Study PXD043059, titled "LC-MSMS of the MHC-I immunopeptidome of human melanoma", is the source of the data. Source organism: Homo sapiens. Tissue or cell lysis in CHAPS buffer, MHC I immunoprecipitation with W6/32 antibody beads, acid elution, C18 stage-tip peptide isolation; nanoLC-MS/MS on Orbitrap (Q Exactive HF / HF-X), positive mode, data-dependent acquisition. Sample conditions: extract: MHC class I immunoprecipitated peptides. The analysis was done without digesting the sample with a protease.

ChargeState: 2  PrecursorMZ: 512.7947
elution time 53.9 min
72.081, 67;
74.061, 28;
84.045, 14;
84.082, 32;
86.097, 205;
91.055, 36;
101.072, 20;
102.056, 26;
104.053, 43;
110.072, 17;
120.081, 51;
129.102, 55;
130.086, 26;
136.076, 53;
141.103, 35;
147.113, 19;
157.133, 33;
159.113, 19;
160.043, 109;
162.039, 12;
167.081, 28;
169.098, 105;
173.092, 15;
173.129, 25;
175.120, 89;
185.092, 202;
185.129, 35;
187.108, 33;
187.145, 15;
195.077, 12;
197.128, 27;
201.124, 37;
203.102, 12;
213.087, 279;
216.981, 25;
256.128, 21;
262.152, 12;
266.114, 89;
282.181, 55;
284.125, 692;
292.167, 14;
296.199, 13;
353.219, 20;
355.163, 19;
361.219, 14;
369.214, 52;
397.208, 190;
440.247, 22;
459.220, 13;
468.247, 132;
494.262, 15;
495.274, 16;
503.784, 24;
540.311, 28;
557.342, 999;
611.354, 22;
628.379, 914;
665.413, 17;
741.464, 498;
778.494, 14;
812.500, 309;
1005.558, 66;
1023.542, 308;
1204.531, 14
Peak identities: y1+ +R 175.120 | y2+ +S 262.152 | y3+ +V 361.219 | y5+ +PV 557.342 | y6+ +A 628.379 | y7+ +L 741.464 | y8+ +A 812.500 | b2+ +DP 213.087 | b3+ +A 284.125 | b4+ +L 397.208 | b5+ +A 468.247 | y5-NH3+ 540.311 | y6-NH3+ 611.354 | b2-H2O+ 195.077 | b3-H2O+ 266.114 | a2+ 185.092 | a3+ 256.128 | a4+ 369.214 | prec-H2O++ 503.784 | int. PA-CO 141.103 | int. AL-CO 157.133 | int. VS-CO 159.113 | int. PA 169.098 | int. AL 185.129 | int. VS 187.108 | int. PV 197.128 | int. PAL 282.181 | int. PVV 296.199 | int. PALA 353.219 | immonium V 72.081 | immonium L/I 86.097
Rank 1: DPALAPVVSR - near certain, 99%
PTMs: none
Monoisotopic mass: 1023.5713 Da
Protein's organism: Homo sapiens